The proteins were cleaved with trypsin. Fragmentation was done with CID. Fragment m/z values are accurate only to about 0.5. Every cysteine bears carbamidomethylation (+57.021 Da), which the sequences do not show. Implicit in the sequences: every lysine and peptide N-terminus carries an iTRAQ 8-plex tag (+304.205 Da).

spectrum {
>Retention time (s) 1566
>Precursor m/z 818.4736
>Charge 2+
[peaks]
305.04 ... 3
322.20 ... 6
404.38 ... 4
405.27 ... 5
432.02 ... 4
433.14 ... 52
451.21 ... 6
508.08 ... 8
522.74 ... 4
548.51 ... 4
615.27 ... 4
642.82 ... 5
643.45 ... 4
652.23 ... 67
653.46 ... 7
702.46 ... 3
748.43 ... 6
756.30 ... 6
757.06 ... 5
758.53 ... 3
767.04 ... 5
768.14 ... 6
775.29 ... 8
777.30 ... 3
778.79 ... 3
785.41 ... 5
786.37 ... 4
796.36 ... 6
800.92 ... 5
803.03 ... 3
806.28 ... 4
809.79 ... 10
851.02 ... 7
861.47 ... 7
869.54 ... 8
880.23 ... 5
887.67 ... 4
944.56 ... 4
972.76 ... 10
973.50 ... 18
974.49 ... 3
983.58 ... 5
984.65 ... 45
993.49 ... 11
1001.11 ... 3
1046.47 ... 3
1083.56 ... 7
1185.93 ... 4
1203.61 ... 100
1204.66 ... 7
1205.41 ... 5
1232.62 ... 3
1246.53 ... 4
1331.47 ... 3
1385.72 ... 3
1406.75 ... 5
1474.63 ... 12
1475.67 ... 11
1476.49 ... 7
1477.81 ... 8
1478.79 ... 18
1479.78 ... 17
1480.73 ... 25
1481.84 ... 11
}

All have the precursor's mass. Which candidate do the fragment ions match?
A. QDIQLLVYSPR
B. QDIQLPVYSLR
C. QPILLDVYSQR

C, QPILLDVYSQR. Tally of matched b and y ions: 4 for A, 3 for B and 12 for C.

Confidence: almost certain, 99%
Peak labels: 652.23 -> y5, 993.49 -> y8, 1203.61 -> y10, 433.14 -> b1, 643.45 -> b3, 756.30 -> b4, 869.54 -> b5, 984.65 -> b6, 1083.56 -> b7, 1246.53 -> b8, 405.27 -> a1, 615.27 -> a3, 1204.66 -> y10 13C